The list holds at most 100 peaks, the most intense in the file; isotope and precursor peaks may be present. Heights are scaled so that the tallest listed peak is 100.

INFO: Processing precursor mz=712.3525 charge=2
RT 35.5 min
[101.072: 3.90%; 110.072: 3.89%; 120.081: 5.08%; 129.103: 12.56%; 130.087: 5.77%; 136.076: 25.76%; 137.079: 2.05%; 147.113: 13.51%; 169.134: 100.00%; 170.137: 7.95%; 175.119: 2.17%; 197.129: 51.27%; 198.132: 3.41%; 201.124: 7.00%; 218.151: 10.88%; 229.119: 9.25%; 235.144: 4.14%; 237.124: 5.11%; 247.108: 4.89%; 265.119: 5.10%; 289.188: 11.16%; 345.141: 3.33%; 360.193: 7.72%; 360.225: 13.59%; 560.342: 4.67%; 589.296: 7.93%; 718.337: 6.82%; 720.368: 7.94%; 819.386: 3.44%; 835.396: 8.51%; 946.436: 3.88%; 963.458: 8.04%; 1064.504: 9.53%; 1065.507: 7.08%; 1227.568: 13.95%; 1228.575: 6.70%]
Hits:
1. PVYTQDC[+57.0215]SLAAAK, probability 99%
Chemical formula: C61H98N16O21S | Theoretical neutral mass: 1422.6813 Da | Mass error: +6.4 ppm | Intensity explained: 91% | Bond coverage: 10 of 12 | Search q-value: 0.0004 | From protein: Alanine--tRNA ligase (AARS1, F6XX28) | Protein positions: 713-725 | Species: Equus caballus | Peptide ends: one end was not made by the enzyme | Order taken from the database: P1-V2, S8-L9
Annotation:
y1+: 147.113
y2+: 218.151
y3+: 289.188
y4+: 360.225
y6+: 560.342
y7+: 720.368
y8+: 835.396
y9+: 963.458
y10+: 1064.504
y11+: 1227.568
b2+: 197.129
b3+: 360.193
b5+: 589.296
y1-H2O+: 129.103
y1-NH3+: 130.087
y2-NH3+: 201.124
y9-NH3+: 946.436
a2+: 169.134
internal YT-CO: 237.124
internal YT-H2O: 247.108
internal YT: 265.119
internal TQD: 345.141
immonium Q: 101.072
immonium Y: 136.076
immonium Y 13C: 137.079
a2+ 13C: 170.137
b2+ 13C: 198.132
y10+ 13C: 1065.507
y11+ 13C: 1228.575

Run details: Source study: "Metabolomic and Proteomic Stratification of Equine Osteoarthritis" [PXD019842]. Sampled organism(s): Equus caballus. Recorded for this sample: material: synovial fluid; extract: ProteoMiner depleted. Proteins were digested with trypsin. MS used: Q Exactive.